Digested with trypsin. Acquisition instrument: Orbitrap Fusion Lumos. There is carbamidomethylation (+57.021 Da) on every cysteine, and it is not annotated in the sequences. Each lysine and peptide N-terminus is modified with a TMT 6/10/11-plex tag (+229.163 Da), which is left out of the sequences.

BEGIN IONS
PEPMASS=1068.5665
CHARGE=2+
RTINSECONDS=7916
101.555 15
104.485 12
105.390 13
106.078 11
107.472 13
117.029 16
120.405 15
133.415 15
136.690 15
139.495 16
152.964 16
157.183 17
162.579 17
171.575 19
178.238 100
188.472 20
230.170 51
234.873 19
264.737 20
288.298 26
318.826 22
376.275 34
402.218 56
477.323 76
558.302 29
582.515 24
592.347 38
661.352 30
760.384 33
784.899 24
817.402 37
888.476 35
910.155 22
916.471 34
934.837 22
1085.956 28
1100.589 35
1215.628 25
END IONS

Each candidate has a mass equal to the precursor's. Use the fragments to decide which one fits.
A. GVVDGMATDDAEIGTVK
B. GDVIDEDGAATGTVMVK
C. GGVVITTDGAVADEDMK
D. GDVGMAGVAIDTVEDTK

Which one? D, GDVGMAGVAIDTVEDTK. Matched b and y ions: 1 for A, 2 for B, 1 for C and 10 for D.

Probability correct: 99%
Peak identities:
- y2, 477.323
- b2, 402.218
- cleaved tag, 230.170
- y3, 592.347
- b7, 817.402
- a8, 888.476
- b10, 1100.589
- b8, 916.471
- y1, 376.275
- b6, 760.384
- b4, 558.302
- b11, 1215.628